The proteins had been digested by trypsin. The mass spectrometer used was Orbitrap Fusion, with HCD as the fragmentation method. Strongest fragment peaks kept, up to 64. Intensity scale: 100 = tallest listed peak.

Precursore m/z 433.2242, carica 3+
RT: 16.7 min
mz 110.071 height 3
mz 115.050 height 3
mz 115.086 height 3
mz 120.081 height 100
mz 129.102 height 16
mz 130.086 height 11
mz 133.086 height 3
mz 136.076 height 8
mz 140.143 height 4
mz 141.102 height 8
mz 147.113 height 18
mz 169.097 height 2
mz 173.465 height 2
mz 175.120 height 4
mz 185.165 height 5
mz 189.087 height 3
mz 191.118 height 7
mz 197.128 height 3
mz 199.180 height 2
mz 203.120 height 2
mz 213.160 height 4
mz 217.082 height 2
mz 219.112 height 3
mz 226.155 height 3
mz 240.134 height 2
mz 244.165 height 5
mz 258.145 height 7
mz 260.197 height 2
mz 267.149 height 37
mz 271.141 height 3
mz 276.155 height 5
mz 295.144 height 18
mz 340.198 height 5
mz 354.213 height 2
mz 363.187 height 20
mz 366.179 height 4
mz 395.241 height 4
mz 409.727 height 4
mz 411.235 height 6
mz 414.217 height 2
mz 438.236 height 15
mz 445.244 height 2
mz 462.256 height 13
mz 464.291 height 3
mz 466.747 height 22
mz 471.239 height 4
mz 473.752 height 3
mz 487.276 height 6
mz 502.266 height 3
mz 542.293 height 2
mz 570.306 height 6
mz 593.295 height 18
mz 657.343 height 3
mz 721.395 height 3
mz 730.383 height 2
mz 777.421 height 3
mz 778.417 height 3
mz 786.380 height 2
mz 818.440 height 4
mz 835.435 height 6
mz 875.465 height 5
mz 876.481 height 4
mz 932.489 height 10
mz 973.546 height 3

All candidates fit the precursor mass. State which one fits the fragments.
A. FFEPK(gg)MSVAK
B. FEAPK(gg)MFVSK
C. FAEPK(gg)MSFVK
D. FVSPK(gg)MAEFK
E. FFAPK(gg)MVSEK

Answer: E (FFAPK(gg)MVSEK). Matched b and y ions: 4 for A, 1 for B, 3 for C, 1 for D and 11 for E.

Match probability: 99%
Annotated peaks:
120.081	immonium F
267.149	a2
466.747	y7++
363.187	y3
147.113	y1
295.144	b2
593.295	y5
129.102	y1-H2O
462.256	y4
130.086	y1-NH3
932.489	y7
141.102	AP-CO internal
191.118	FA-CO internal
258.145	y2-H2O
411.235	APK(gg) internal
570.306	PK(gg)MV internal
835.435	y6
276.155	y2
340.198	PK(gg) internal
471.239	PK(gg)M internal
366.179	b3
189.087	SE-CO internal
502.266	y8++
219.112	FA internal
169.097	AP internal
786.380	PK(gg)MVSE internal
217.082	SE internal